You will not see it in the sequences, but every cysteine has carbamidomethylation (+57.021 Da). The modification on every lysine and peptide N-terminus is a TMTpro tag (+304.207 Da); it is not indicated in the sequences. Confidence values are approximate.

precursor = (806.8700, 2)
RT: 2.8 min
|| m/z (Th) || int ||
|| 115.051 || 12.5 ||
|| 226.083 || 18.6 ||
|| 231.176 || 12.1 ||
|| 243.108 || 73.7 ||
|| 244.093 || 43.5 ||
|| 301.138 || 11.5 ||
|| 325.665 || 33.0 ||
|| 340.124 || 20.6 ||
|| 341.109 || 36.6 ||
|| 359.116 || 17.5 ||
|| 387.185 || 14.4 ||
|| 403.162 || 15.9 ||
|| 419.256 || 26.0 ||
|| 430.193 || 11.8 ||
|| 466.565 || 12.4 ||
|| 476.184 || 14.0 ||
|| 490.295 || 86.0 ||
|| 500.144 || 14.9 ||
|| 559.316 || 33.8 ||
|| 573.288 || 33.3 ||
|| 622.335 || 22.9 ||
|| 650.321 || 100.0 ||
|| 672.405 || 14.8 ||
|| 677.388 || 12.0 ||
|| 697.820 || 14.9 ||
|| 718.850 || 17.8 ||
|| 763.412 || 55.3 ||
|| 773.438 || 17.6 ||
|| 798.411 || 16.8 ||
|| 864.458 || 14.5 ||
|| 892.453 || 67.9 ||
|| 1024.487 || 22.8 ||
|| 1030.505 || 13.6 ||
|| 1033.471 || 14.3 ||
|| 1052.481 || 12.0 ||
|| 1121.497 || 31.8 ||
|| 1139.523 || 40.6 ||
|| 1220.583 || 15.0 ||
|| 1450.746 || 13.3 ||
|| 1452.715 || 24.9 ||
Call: NACIECSVNQN (very strong)
Mods: only the fixed ones
Chemical formula: C57[13C]7H106N18[15N]2O24S2
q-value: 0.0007
Taxon: Homo sapiens
Specificity: one end was not made by the enzyme
Fragment assignments: [(115.05, "y1-H2O"), (243.11, "y2-H2O"), (244.09, "y2-NH3"), (403.16, "internal CIE"), (419.26, "b1"), (476.18, "internal ECSV"), (490.30, "b2"), (622.34, "a3"), (650.32, "b3"), (763.41, "b4"), (864.46, "a5"), (892.45, "b5"), (1024.49, "a6"), (1052.48, "b6"), (1121.50, "b7-H2O"), (1139.52, "b7"), (1220.58, "b8-H2O")]

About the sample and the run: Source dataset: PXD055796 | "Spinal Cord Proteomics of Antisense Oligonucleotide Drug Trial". Derived from Homo sapiens. Sample details: run type: fraction series; material: spinal cord tissue; extract: high-pH reversed-phase peptide fraction; fraction: 43. The protease used was trypsin. How were the spectra acquired? On Orbitrap Astral, using HCD.